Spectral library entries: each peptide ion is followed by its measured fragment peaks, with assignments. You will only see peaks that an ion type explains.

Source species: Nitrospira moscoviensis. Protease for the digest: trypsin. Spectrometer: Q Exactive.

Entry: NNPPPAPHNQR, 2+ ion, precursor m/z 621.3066
(87.055 8) (a1)
(112.087 3) (Imm-R-NH3)
(175.118 9) (y1)
(201.098 8) (a2)
(212.065 20) (b2-NH3)
(229.091 37) (b2)
(266.146 4) (int. PPA)
(309.118 8) (b3-NH3)
(326.169 13) (y5(2+))
(363.201 8) (int. PPPA)
(406.173 5) (b4-NH3)
(410.211 29) (y7(2+))
(458.738 100) (y8(2+))
(507.265 56) (y9(2+))
(651.326 27) (y5)
(722.368 6) (y6)
(819.415 55) (y7)
(916.469 48) (y8)
(1013.519 20) (y9)
Confidence: secure, 99%